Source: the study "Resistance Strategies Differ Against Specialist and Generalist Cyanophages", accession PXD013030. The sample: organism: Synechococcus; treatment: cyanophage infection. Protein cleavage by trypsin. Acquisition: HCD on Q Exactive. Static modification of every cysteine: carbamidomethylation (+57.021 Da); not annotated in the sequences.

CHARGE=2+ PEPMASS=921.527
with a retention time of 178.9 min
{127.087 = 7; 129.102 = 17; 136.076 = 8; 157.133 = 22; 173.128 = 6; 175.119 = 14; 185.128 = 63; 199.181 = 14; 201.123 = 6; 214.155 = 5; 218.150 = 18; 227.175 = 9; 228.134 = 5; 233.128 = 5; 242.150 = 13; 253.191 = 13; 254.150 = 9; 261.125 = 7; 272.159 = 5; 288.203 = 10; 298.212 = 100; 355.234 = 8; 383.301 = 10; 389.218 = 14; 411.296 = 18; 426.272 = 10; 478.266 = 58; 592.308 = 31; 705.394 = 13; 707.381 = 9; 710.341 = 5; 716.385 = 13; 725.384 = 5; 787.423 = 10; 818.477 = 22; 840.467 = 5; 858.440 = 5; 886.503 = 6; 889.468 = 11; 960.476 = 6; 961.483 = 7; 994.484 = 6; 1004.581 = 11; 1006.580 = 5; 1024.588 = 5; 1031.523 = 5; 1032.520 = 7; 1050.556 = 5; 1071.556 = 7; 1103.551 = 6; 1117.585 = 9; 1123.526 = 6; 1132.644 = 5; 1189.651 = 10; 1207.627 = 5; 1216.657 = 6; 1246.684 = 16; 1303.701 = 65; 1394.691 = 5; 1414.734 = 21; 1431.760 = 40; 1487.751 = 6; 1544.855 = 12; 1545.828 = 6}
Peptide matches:
1. ALLIQGGGQSVLLNPYKA, 0.99
PTMs: none
Formula: C84H140N22O24
Backbone bonds with an ion: 13 of 17
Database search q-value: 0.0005
Order not shown by the fragments: A1-L2, S10-V11, P15-Y16, K17-A18
What each peak is: b3 at 298.212 | y13 at 1303.701 | b2 at 185.128 | y4 at 478.266 | y14 at 1431.760 | y5 at 592.308 | a2 at 157.133 | y7 at 818.477 | y14-NH3 at 1414.734 | y2 at 218.150 | b4 at 411.296 | y12 at 1246.684 | internal-PYK at 389.218 | internal-LL-CO at 199.181 | y14^2+ at 716.385 | y6 at 705.394 | internal-IQ at 242.150 | y15 at 1544.855 | y9 at 1004.581 | y11 at 1189.651 | a4 at 383.301 | y14-H2O^2+ at 707.381 | internal-LL at 227.175 | internal-LIQ at 355.234 | immonium Y at 136.076 | internal-PY at 261.125 | y2-NH3 at 201.123 | b11 at 1024.588 | internal-IQ-CO at 214.155 | internal-PY-CO at 233.128 | internal-LN at 228.134 | y10 at 1132.644